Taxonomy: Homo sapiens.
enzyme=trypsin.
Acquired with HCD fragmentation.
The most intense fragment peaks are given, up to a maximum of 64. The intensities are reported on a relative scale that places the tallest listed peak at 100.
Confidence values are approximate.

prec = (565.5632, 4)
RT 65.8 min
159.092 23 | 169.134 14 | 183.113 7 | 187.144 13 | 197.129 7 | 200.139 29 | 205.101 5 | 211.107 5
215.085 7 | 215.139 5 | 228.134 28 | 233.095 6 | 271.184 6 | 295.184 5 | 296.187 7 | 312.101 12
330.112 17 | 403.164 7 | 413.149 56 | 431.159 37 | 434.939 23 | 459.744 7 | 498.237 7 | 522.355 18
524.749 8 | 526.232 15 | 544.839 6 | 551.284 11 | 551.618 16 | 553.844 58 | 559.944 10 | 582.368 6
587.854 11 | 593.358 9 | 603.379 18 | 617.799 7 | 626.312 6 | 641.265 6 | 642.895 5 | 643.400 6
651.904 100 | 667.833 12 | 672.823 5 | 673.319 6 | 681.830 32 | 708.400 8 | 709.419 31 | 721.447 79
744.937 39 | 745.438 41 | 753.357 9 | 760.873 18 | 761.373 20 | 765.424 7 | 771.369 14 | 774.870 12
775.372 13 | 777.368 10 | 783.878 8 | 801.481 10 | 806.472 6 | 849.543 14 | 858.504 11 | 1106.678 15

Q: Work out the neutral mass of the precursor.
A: 2258.224 Da, i.e. (m/z − 1.00728) × 4.

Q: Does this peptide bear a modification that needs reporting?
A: Yes, it bears cyclisation to pyroglutamate on the N-terminus.

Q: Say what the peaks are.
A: internal PV-CO (169.134) | internal TL-CO (187.144) | internal PV (197.129) | y2-H2O (200.139) | internal MT-CO (205.101) | internal MT-H2O (215.085) | internal TL (215.139) | internal LN (228.134) | internal MT (233.095) | b3-H2O (312.101) | b3 (330.112) | a4 (403.164) | b4-H2O (413.149) | b4 (431.159) | y12 3+ (434.939) | b5-H2O (526.232) | y10-H2O 2+ (544.839) | y10 2+ (553.844) | y11 2+ (603.379) | b6-NH3 (641.265) | y12-H2O 2+ (642.895) | y12-H2O 2+ isotope (643.400) | y12 2+ (651.904) | y13 2+ (709.419) | y6 (721.447) | y14 2+ (744.937) | y14 2+ isotope (745.438) | b7-H2O (753.357) | b7 (771.369) | y15 2+ (801.481) | y7 (849.543) | y16 2+ (858.504) | y10 (1106.678)

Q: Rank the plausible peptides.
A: (-17.03)-QSMTLNLADPVGSLKPHLRAK
Assignment confidence: 99%

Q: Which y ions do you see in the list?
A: y6, y7, y10, y11, y12, y13, y14, y15 and y16.

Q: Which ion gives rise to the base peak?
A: m/z 651.904 = y12 2+; the last 12 residues (PVGSLKPHLRAK), charge 2+.